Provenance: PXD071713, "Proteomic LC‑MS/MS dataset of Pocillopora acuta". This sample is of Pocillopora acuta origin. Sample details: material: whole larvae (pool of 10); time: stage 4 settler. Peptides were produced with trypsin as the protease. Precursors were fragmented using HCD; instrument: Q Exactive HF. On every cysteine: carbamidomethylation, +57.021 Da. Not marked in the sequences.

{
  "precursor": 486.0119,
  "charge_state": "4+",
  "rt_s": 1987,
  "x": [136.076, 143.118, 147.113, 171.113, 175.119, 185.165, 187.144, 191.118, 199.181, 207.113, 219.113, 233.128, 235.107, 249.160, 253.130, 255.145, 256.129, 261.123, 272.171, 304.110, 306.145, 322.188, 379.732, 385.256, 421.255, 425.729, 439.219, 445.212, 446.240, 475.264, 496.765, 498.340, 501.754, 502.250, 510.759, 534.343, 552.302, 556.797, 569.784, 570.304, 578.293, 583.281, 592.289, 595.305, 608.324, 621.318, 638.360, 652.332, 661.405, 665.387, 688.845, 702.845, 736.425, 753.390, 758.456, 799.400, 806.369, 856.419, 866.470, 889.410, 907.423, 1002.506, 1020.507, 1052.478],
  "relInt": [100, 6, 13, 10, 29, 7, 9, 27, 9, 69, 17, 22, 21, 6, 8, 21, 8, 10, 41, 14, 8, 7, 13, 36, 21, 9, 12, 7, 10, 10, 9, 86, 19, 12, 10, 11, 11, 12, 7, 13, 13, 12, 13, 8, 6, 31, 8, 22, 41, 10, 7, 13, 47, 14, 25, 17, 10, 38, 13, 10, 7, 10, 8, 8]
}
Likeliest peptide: RKEDNYLTYPYLIPR
How sure: very strong, 99%
Alternatives: none in contention
Modifications: none; Monoisotopic mass: 1940.0156 Da; Precursor mass error: +1.5 ppm; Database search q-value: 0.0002; Observed mass: 1940.018 Da; Residues the ladder does not order: R1-T8
Fragment annotation: 136.076 imm. Y; 175.119 y1; 233.128 internal YP-CO; 255.145 y2-NH3; 261.123 internal YP; 272.171 y2; 379.732 y6++; 385.256 y3; 498.340 y4; 501.754 b8-H2O++; 502.250 b8-NH3++; 510.759 b8++; 583.281 b9-H2O++; 592.289 b9++; 661.405 y5; 758.456 y6; 1002.506 b8-H2O; 1020.507 b8